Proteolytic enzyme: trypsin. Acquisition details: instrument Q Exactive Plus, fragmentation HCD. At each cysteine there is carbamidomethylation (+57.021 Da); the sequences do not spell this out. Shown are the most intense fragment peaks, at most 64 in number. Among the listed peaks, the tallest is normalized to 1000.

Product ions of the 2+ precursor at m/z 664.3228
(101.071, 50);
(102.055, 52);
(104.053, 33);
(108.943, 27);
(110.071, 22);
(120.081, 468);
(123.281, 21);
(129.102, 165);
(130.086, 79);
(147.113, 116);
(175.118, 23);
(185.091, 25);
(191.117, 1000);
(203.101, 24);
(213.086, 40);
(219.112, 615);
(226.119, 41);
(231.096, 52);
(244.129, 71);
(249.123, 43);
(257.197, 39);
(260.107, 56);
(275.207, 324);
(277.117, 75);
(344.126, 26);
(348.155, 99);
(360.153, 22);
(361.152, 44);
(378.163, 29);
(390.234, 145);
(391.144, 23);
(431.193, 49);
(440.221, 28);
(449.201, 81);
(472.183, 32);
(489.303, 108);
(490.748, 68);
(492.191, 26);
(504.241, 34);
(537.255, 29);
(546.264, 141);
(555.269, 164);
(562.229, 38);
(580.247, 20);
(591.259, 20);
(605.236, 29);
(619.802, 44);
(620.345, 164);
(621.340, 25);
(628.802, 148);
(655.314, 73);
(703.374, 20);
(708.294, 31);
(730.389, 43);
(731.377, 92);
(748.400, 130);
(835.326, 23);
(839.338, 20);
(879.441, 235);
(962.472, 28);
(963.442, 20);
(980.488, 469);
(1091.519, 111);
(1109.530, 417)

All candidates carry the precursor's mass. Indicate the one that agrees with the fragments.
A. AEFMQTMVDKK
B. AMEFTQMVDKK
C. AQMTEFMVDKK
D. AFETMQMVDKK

Option: D; peptide: AFETMQMVDKK. How many b and y ions match? 12 for A, 11 for B, 9 for C and 19 for D.

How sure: almost certain
Identified fragments: 101.071 -> Q immonium; 102.055 -> E immonium; 104.053 -> M immonium; 120.081 -> F immonium; 129.102 -> y1-H2O; 130.086 -> y1-NH3; 147.113 -> y1; 191.117 -> a2; 203.101 -> internal ET-CO; 213.086 -> internal ET-H2O; 219.112 -> b2; 231.096 -> internal ET; 244.129 -> internal DK; 249.123 -> internal FE-CO; 257.197 -> y2-H2O; 260.107 -> internal MQ; 275.207 -> y2; 277.117 -> internal FE; 348.155 -> b3; 360.153 -> internal FET-H2O; 361.152 -> internal TMQ; 378.163 -> internal FET; 390.234 -> y3; 391.144 -> internal MQM; 431.193 -> b4-H2O; 440.221 -> y7 2+; 449.201 -> b4; 489.303 -> y4; 490.748 -> y8 2+; 492.191 -> internal TMQM; 546.264 -> y9-H2O 2+; 555.269 -> y9 2+; 562.229 -> b5-H2O; 580.247 -> b5; 619.802 -> y10-H2O 2+; 620.345 -> y5; 628.802 -> y10 2+; 655.314 -> precursor-H2O 2+; 708.294 -> b6; 730.389 -> y6-H2O; 731.377 -> y6-NH3; 748.400 -> y6; 839.338 -> b7; 879.441 -> y7; 962.472 -> y8-H2O; 980.488 -> y8; 1091.519 -> y9-H2O; 1109.530 -> y9